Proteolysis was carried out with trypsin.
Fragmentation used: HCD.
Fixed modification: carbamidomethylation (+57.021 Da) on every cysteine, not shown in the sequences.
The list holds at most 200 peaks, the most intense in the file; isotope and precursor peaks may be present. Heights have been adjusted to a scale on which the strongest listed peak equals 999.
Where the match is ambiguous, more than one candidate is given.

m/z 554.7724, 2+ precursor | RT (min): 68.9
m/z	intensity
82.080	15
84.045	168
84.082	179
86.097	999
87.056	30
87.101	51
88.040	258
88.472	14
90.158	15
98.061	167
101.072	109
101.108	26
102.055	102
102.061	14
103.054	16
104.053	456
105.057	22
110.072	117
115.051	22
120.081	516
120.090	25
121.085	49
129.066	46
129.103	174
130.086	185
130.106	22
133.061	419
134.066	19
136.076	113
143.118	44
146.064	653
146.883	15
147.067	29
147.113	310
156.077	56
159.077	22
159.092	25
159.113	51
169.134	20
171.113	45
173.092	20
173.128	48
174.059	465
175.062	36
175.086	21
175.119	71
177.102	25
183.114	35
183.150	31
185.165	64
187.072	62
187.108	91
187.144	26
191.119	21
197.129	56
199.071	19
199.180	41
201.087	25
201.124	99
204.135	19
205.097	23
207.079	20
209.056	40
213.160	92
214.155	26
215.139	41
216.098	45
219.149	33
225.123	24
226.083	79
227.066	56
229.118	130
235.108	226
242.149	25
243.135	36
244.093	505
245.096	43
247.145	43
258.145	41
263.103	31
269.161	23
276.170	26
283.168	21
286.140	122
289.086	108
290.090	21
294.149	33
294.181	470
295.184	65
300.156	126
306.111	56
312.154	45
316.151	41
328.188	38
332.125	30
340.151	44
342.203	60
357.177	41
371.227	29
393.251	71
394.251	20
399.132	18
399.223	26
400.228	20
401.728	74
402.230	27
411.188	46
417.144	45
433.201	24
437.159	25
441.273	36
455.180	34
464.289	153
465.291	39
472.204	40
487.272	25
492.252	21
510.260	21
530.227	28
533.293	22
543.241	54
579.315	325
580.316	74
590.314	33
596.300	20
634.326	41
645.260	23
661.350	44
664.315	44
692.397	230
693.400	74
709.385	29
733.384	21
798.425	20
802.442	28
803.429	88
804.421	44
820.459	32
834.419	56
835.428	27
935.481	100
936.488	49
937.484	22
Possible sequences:
1) [Acetyl]-MDQIDAVFK: 99%
Modifications: acetylation on the N-terminus; Calculated monoisotopic mass: 1107.5270 Da; Precursor error: +2.9 ppm; Bond coverage: 8 of 8; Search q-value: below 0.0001; Measured neutral mass: 1107.530 Da; Order not fixed by the main ion series: none
Fragment assignments:
ion	m/z
imm(Q-NH3)	84.045
imm(K-NH3)	84.082
imm(L/I)	86.097
imm(L/I) iso1	87.101
imm(D)	88.040
imm(Q)	101.072
imm(K)	101.108
imm(M)	104.053
imm(M) iso1	105.057
imm(F)	120.081
imm(F) iso1	121.085
y1-H2O	129.103
y1-NH3	130.086
y1-H2O iso1	130.106
internal AV-CO	143.118
a1	146.064
a1 iso1	147.067
y1	147.113
internal DA-CO	159.077
internal AV	171.113
b1	174.059
b1 iso1	175.062
internal DA	187.072
internal ID-CO	201.124
internal QI-CO	214.155
internal DQ-CO	216.098
internal VF-CO	219.149
internal ID	229.118
internal QI	242.149
internal DQ	244.093
internal DQ iso1	245.096
internal VF	247.145
y2-H2O	276.170
internal DAV	286.140
b2	289.086
b2 iso1	290.090
y2	294.181
y2 iso1	295.184
internal IDA	300.156
internal DQI	357.177
y3	393.251
y3 iso1	394.251
b3-H2O	399.132
internal IDAV	399.223
y7-H2O^2	401.728
y7-H2O^2 iso1	402.230
b3	417.144
y4	464.289
y4 iso1	465.291
internal DQID	472.204
b4	530.227
y5	579.315
y5 iso1	580.316
b5	645.260
y6	692.397
y6 iso1	693.400
y7-H2O	802.442
y7-NH3	803.429
y7	820.459
y8	935.481
y8 iso1	936.488
y8 iso2	937.484
Further peaks fit a co-eluting peptide: VGTLDQLVGLSDDLSK, charge 3, m/z 553.97; its peaks: b3 258.145, b4 371.227, y6 664.315, y8 834.419